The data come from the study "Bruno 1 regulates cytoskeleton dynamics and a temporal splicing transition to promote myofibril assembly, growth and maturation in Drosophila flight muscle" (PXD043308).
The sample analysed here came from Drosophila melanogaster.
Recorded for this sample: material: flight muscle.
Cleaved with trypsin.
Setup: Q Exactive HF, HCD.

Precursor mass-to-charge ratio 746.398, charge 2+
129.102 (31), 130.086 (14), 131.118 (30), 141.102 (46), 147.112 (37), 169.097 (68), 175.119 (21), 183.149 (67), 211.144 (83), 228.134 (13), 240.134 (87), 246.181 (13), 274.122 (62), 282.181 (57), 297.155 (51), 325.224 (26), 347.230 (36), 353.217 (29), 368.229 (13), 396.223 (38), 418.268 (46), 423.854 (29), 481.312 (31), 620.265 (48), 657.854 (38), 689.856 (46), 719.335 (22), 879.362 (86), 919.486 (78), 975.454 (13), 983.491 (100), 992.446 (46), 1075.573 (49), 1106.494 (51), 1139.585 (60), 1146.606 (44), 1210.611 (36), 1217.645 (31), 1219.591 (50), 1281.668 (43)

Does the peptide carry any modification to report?
Yes. Modification(s): oxidation on M9.

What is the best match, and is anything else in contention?
LPAAGVGDM[+15.9949]FVATVK (almost certain)

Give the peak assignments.
y1-H2O 129.102; y1-NH3 130.086; y1 147.112; a2 183.149; b2 211.144; internal AGV 228.134; internal PAA 240.134; y2 246.181; b3 282.181; internal PAAG 297.155; a4 325.224; y3 347.230; b4 353.217; internal PAAGV 396.223; y4 418.268; y14-CH4SO²⁺ 657.854; y14²⁺ 689.856; y9-CH4SO 919.486; b10 975.454; y9 983.491; y11-CH4SO 1075.573; y11 1139.585; y12 1210.611; y13 1281.668
Looks chimeric with: LC[+57.0215]LNIC[+57.0215]VGESGDR/2 at m/z 746.84, with y1 175.119; b2 274.122; y6 620.265; y7 719.335; y8 879.362; y9 992.446; y10 1106.494